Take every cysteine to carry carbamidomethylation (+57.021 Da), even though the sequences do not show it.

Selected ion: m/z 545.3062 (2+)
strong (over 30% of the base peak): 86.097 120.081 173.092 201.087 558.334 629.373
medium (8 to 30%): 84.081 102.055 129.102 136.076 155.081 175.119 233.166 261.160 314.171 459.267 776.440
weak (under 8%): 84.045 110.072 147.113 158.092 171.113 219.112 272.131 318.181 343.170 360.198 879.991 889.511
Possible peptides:
1. AELFAVVANR (confidence 0.99)
Modifications: none | Elemental formula: C49H80N14O14 | Monoisotopic mass: 1088.5978 Da | Precursor error: +0.0 ppm | Neutral mass: 1088.598 Da | Order taken from the database: A1-E2, A8-N9
Annotation: {"immonium E-H2O": 84.045, "immonium L/I": 86.097, "immonium E": 102.055, "immonium F": 120.081, "y1-NH3": 158.092, "int AV": 171.113, "a2": 173.092, "y1": 175.119, "b2": 201.087, "int FA": 219.112, "int LF-CO": 233.166, "int LF": 261.160, "b3": 314.171, "int FAV": 318.181, "y3-NH3": 343.170, "y3": 360.198, "y4": 459.267, "y5": 558.334, "y6": 629.373, "y7": 776.440}

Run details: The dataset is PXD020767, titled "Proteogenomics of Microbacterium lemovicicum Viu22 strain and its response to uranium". Source organism: Microbacterium sp. LEw-1055. The enzyme used for digestion was trypsin. Which instrument? Q Exactive HF.